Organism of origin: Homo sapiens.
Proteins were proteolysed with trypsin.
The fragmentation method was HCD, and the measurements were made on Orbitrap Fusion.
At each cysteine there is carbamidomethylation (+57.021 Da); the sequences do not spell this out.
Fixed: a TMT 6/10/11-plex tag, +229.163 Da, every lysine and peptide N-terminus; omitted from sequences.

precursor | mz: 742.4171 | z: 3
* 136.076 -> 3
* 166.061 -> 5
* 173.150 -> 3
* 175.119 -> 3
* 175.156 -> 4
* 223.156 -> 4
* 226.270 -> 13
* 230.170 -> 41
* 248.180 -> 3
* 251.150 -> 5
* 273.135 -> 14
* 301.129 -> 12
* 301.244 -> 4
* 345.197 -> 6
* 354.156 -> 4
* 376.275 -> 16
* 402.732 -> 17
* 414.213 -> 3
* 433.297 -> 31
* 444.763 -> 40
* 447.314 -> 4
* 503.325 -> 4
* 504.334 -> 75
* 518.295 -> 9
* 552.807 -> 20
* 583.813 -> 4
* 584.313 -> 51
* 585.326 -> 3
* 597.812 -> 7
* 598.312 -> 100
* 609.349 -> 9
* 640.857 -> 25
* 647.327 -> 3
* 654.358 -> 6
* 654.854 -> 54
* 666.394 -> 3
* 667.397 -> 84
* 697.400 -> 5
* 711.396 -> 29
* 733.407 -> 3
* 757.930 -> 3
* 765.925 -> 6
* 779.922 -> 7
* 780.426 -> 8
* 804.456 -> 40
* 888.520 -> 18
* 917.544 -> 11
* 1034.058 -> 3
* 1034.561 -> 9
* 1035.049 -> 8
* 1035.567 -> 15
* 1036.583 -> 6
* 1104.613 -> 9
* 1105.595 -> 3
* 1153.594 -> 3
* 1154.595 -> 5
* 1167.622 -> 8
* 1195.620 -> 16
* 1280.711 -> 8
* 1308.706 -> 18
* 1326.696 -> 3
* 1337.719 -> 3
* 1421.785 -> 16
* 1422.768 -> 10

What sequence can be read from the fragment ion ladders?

In neutral form, the 3+ precursor at m/z 742.4171 has a mass of 2224.229 Da.

From the C-terminus, the y series, with water plus one proton (19.018) as its origin:
y1 376.275: +357.257 = K(+229.16)
y2 433.297: +57.022 = G
y3 504.334: +71.037 = A
y4 667.397: +163.063 = Y
y5 804.456: +137.059 = H
y6 917.544: +113.088 = L/I
y(n) 1337.719: +420.175 = an unassigned stretch
MH+ minus the last y ion: 887.52 = an unassigned stretch

b series (read from the N-terminus; start 1.007, a proton):
b1 345.197: +344.190 = D with the terminal +229.16
b(n) 888.520: +543.323 = perhaps K(+229.16) + W (order unknown)
b(n) 1195.620: +307.100 = perhaps C(+57.02) + F (order unknown)
b(n) 1308.706: +113.086 = L/I
b(n) 1421.785: +113.079 = L/I

From these steps alone: D[543.323][307.100]LLHYAGK. L is written for L/I.

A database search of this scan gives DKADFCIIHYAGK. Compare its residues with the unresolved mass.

The gap of 543.323 is K(tmt)AD, calculated 543.322.
The gap of 307.100 is FC(cam), calculated 307.099.
Total: 2224.228 Da calculated, 2224.229 Da from the precursor.

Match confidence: high
Annotated peaks:
376.28  y(1)
433.30  y(2)
504.33  y(3)
667.40  y(4)
804.46  y(5)
402.73  y(5)^2+
917.54  y(6)
1337.72  y(9)
345.20  b(1)
888.52  b(4)
444.76  b(4)^2+
518.30  b(5)^2+
1195.62  b(6)
598.31  b(6)^2+
1308.71  b(7)
654.85  b(7)^2+
1421.79  b(8)
711.40  b(8)^2+
779.92  b(9)^2+
1167.62  a(6)
1280.71  a(7)
223.16  IH-CO internal
251.15  IH internal
273.14  HY-CO internal
301.13  HY internal
414.21  IHY internal
136.08  Y immonium
230.17  tag ion
780.43  b(9)^2+ iso1